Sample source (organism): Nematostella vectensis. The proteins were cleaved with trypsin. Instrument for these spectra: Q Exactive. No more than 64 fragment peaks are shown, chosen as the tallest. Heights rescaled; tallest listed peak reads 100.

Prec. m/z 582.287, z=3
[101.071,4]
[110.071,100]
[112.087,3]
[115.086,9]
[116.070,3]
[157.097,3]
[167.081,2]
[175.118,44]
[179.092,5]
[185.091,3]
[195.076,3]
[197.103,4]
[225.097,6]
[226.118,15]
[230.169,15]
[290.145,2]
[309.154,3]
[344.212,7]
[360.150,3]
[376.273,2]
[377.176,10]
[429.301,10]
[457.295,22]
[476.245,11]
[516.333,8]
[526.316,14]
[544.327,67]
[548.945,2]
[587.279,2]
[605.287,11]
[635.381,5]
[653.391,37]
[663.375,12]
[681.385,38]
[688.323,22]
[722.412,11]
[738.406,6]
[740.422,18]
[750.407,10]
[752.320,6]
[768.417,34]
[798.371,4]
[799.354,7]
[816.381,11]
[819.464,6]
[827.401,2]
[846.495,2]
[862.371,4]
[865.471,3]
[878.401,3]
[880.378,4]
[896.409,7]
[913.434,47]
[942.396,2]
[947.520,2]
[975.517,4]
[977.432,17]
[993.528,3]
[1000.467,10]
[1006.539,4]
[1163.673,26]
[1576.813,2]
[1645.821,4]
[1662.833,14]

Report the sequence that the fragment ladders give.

The precursor's neutral mass is 1743.839 Da, given m/z 582.287 and charge 3+.

y ions, from the C-terminus, starting at water plus a proton (19.018):
y1 175.118: +156.100 = R
y2 290.145: +115.027 = D
y3 377.176: +87.031 = S
y4 476.245: +99.069 = V
y5 605.287: +129.042 = E
y6 752.320: +147.033 = M(+15.99)
y7 880.378: +128.058 = Q
y8 977.432: +97.054 = P
End of the y ladder to MH+: 767.41 = residues not identified by this step

b-ion series, N-terminus onward, starting at 1.007 (a proton):
b 344.212: +343.205 = a gap consistent with N, or G + G, after taking off the terminal +229.16
b 457.295: +113.083 = L/I
b 544.327: +87.032 = S
b 681.385: +137.058 = H
b 768.417: +87.032 = S
b 865.471: +97.054 = P
b 993.528: +128.057 = Q

Sequence with mass gaps: (343.205 Da)LSHSPQM(ox)EVSDR. Mass does not tell L from I, so L stands for either.

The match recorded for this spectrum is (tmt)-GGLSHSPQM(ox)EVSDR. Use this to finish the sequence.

(tmt)-GG weighs 343.206, for the gap of 343.205.
Peptide mass: 1743.841 Da (calculated).

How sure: secure
Assigned peaks:
175.118,y1
290.145,y2
377.176,y3
476.245,y4
605.287,y5
752.320,y6
880.378,y7
977.432,y8
344.212,b2
457.295,b3
544.327,b4
681.385,b5
768.417,b6
865.471,b7
993.528,b8
360.150,y3-NH3
587.279,y5-H2O
688.323,y6-CH4SO
816.381,y7-CH4SO
862.371,y7-H2O
913.434,y8-CH4SO
1000.467,y9-CH4SO
526.316,b4-H2O
663.375,b5-H2O
750.407,b6-H2O
975.517,b8-H2O
429.301,a3
516.333,a4
653.391,a5
740.422,a6
157.097,internal-SP-CO
167.081,internal-SP-H2O
185.091,internal-SP
197.103,internal-SH-CO
225.097,internal-SH
226.118,internal-PQ
101.071,imm. Q
110.071,imm. H
112.087,imm. R-NH3
230.169,tag ion